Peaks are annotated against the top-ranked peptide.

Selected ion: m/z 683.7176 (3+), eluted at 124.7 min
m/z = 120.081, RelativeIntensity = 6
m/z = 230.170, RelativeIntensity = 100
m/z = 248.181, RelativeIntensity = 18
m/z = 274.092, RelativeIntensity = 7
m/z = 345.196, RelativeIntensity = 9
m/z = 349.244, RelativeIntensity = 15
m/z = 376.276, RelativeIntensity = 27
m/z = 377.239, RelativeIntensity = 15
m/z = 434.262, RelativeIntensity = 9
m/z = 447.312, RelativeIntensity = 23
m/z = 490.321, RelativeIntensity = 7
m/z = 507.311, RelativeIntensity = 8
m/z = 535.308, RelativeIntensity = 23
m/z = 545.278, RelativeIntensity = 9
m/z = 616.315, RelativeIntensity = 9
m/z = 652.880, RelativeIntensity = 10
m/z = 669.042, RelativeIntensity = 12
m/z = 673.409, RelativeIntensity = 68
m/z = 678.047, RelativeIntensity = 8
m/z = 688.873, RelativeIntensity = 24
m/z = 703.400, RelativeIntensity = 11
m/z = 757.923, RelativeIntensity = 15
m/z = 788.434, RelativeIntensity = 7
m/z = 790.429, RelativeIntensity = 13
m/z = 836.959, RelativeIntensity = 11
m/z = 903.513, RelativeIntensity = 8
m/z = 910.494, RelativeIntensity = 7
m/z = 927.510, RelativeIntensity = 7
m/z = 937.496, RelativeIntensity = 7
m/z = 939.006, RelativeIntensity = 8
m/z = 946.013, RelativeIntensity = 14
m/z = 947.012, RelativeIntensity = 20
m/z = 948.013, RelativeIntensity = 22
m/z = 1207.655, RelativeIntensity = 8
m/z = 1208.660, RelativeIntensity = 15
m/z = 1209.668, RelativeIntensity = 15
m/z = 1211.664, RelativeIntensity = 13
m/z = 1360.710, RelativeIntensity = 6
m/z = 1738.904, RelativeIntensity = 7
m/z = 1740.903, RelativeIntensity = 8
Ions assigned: 230.17 [cleaved tag], 673.41 [y4], 376.28 [y1], 688.87 [b11²⁺], 447.31 [y2], 535.31 [b3], 377.24 [b1], 349.24 [a1], 757.92 [y12²⁺], 790.43 [b6], 703.40 [b5], 836.96 [y14²⁺], 434.26 [b2], 678.05 [precursor-NH3³⁺], 507.31 [a3], 903.51 [b7], 927.51 [y6-NH3], 788.43 [y5], 120.08 [imm F]
Peptide call: [TMT6plex]-FGTPASLTTRDPEAK[TMT6plex]
P(correct): 0.99
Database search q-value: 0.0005 | Protein: FYN-binding protein 1 (FYB1, O15117) | Protein's organism: Homo sapiens | Neutral mass: 2048.131 Da

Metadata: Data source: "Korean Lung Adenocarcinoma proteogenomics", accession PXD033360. The sample material stems from Homo sapiens. Sample details: material: lung tissue; clinical group: never-smoker lung adenocarcinoma without EGFR or ALK alteration; extract: tryptic peptides, high-pH reversed-phase fraction, global proteome; fraction: 7. For digestion, trypsin was used. Mass spectrometer Q Exactive, fragmentation HCD.